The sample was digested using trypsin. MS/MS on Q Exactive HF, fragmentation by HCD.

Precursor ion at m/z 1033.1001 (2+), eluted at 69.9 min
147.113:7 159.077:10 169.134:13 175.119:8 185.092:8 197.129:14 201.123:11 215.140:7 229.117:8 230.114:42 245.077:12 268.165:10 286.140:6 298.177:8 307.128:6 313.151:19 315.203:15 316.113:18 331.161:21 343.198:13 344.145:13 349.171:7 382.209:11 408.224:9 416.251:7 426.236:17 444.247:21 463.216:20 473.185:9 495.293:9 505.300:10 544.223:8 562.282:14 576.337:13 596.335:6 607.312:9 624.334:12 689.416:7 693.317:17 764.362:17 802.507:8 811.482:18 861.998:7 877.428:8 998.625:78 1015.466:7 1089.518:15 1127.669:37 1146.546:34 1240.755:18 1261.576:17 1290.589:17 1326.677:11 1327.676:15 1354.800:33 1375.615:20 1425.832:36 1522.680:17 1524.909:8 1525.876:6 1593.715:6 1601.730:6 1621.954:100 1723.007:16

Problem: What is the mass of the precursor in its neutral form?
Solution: 2064.186 Da, i.e. (m/z − 1.00728) × 2.

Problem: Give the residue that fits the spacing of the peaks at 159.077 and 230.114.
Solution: The spacing of 71.037 matches alanine (A), whose residue mass is 71.037.

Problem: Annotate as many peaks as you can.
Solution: 147.113 is y(1) +K, 505.300 is y(5), 576.337 is y(6) +A, 689.416 is y(7) +L, 802.507 is y(8) +L, 998.625 is y(10) +PV, 1127.669 is y(11) +E, 1240.755 is y(12) +L, 1354.800 is y(13) +N, 1425.832 is y(14) +A, 1524.909 is y(15) +V, 1621.954 is y(16) +P, 811.482 is y(16)++, 1723.007 is y(17) +T, 861.998 is y(17)++, 159.077 is b(2) +TG, 230.114 is b(3) +A, 343.198 is b(4) +I, 444.247 is b(5) +T, 426.236 is b(5)-H2O, 315.203 is a(4), 416.251 is a(5), 169.134 is PV-CO internal, 197.129 is PV internal, 201.123 is TV internal, 215.140 is IT internal, 268.165 is PVA internal, 298.177 is TPV internal, 331.161 is AGTT internal, 382.209 is PVAN internal, 495.293 is PVANL internal, 624.334 is PVANLE internal

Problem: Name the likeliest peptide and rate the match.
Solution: TGAITPVANLEPVLLAGTTVK
Confidence: firm, 99%
Probable co-eluting peptide: DLDEAFNDGPDLAMVNSDK [z=2] - 229.117 is b(2), 344.145 is b(3), 349.171 is y(3), 463.216 is y(4), 473.185 is b(4), 544.223 is b(5), 562.282 is y(5), 764.362 is y(7), 1146.546 is y(11), 1261.576 is y(12), 1375.615 is y(13), 1522.680 is y(14), 1593.715 is y(15)